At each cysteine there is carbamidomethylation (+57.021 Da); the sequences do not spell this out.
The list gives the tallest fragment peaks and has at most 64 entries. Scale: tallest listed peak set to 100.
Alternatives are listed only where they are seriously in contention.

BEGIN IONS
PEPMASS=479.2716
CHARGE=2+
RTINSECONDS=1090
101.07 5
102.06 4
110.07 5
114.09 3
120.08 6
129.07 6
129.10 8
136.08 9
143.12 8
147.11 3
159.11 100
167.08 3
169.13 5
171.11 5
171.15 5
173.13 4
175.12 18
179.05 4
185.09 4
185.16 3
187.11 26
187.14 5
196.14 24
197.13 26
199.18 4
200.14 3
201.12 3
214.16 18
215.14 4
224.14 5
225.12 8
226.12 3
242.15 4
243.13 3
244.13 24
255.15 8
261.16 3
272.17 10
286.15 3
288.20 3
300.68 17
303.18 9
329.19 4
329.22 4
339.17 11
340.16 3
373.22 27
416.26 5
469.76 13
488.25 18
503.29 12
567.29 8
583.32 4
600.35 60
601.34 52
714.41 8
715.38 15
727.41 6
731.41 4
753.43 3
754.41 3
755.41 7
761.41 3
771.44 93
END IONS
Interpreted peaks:
  143.12 internal GL-CO
  159.11 a2
  171.11 internal GL
  175.12 y1
  187.11 b2
  226.12 b3-H2O
  244.13 b3
  255.15 y2-NH3
  272.17 y2
  373.22 y3
  488.25 y4
  583.32 y5-H2O
  714.41 y6
  753.43 y7-H2O
  754.41 y7-NH3
  771.44 y7
Sequences that fit:
* SVGLLDTPR - 0.99
Formula: C41H72N12O14 | Theoretical neutral mass: 956.5291 Da | Precursor mass error: -0.5 ppm | Backbone bonds with an ion: 6 of 8 | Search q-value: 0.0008 | Species: Homo sapiens | Precursor neutral mass: 956.529 Da | Specificity: one end was not made by the enzyme | Order taken from the database: S1-V2

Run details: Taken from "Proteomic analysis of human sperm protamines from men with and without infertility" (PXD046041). The sample was obtained from Homo sapiens. Recorded for this sample: material: sperm; extract: acid-extracted protamines, gel bands of protamine 1 and 2. Enzymatic digestion was performed using trypsin. Instrument = Orbitrap Fusion Lumos.